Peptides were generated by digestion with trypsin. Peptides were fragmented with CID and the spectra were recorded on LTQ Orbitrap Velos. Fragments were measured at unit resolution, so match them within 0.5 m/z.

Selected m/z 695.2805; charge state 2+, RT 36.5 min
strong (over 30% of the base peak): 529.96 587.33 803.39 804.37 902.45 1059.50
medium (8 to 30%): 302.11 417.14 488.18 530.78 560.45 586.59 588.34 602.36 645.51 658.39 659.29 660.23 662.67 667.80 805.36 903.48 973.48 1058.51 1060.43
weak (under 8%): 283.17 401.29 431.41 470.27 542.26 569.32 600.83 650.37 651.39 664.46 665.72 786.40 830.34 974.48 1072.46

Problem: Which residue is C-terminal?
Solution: That is lysine (K).

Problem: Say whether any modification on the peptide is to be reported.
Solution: Yes (phosphorylation on Y7).

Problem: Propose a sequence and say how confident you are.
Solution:
- DADDAVY[Phospho]ELNGK (99%)

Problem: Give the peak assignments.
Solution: y4+ = 431.41 | y5+ +E = 560.45 | y6+ +Y[Phospho] = 803.39 | y7+ +V = 902.45 | y8+ +A = 973.48 | y10++ +DD = 602.36 | b3+ +DAD = 302.11 | b4+ +D = 417.14 | b5+ +A = 488.18 | b6+ +V = 587.33 | b7+ +Y[Phospho] = 830.34 | b9+ +EL = 1072.46 | y5-H2O+ = 542.26 | y6-NH3+ = 786.40 | b5-H2O+ = 470.27 | b6-H2O+ = 569.32 | b6+ iso1 = 588.34 | y6+ iso1 = 804.37 | y7+ iso1 = 903.48 | y8+ iso1 = 974.48

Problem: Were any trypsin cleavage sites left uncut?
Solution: None present.

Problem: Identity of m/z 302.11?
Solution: The annotation at m/z 302.11 is b3+, which stands for the first 3 residues (DAD), charge 1+.

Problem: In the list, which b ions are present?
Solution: b3, b4, b5, b6, b7 and b9.